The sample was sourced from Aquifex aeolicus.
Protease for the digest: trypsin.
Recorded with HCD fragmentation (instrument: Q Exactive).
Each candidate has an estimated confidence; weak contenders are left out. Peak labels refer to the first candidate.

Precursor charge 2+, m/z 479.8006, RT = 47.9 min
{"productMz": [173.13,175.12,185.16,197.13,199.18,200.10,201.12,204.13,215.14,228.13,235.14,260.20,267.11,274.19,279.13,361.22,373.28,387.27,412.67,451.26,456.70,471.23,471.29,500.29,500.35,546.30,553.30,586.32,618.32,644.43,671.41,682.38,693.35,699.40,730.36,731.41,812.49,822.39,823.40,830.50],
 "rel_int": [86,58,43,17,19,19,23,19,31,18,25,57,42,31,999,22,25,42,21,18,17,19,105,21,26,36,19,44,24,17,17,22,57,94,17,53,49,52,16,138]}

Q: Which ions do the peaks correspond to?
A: y2 at 260.20, y3 at 373.28, prec-NH3++ at 471.29, b6 at 586.32, y6 at 644.43, a7 at 671.41, b7-NH3 at 682.38, b7 at 699.40, b8 at 812.49, y8 at 830.50

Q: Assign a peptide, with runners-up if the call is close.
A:
- KGESLALLK, confident

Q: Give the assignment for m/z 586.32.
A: What appears at m/z 586.32 is b6, namely the first 6 residues (KGESLA), charge 1+.

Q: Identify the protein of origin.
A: Uncharacterized lipoprotein aq_1806 (aq_1806, O67672), residues 101 to 109.

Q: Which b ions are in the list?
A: b6, b7 and b8.

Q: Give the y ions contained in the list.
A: y2, y3, y6 and y8.